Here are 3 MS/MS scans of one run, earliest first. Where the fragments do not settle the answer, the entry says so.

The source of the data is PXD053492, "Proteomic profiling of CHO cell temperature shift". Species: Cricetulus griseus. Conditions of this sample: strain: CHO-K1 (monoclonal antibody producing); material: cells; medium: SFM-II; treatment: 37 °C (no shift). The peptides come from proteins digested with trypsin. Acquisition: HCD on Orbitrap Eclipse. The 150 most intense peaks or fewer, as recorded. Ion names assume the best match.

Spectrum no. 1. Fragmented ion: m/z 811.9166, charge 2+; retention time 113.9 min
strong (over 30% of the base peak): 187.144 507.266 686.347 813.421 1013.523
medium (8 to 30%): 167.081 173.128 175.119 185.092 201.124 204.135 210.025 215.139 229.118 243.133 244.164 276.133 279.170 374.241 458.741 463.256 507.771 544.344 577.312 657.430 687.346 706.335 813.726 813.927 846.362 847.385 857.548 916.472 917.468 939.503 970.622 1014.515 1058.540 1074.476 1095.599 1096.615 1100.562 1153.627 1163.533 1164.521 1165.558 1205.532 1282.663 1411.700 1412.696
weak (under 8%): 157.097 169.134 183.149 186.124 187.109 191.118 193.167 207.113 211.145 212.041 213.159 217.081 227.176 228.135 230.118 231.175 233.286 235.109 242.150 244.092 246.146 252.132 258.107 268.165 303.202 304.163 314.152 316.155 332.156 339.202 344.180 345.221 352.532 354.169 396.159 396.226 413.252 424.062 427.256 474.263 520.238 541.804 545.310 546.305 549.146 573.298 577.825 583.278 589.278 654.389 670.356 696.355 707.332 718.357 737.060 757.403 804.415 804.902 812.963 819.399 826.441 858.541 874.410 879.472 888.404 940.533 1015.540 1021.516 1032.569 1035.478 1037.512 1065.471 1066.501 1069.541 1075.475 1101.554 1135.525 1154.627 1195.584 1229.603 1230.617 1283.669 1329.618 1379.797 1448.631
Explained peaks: no ion series assigned
Candidates: no peptide assigned
Measured neutral mass: 1621.819 Da

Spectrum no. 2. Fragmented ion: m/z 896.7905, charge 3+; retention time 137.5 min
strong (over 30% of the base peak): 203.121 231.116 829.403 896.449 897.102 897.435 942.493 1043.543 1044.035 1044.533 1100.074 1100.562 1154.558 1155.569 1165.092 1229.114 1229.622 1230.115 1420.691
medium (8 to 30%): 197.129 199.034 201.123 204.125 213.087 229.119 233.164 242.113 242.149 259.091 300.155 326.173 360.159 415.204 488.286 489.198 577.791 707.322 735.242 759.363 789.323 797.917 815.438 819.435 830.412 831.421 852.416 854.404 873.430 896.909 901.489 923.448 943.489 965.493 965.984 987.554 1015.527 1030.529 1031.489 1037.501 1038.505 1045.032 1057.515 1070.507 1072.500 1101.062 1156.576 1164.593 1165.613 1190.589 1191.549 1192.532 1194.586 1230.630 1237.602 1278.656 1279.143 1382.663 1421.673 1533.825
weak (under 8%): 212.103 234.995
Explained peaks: no ion series assigned
Candidates: no reliable match
Measured neutral mass: 2687.350 Da

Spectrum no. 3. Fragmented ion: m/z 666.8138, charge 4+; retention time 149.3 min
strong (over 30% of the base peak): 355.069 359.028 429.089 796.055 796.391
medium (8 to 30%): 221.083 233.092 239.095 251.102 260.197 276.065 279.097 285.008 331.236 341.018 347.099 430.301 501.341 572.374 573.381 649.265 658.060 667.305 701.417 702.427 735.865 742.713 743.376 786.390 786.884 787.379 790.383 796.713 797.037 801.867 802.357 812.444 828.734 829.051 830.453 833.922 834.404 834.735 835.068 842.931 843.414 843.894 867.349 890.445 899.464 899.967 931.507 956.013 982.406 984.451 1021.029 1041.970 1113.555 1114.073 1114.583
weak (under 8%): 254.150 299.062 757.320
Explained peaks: no ion series assigned
Candidates: unknown
Measured neutral mass: 2663.226 Da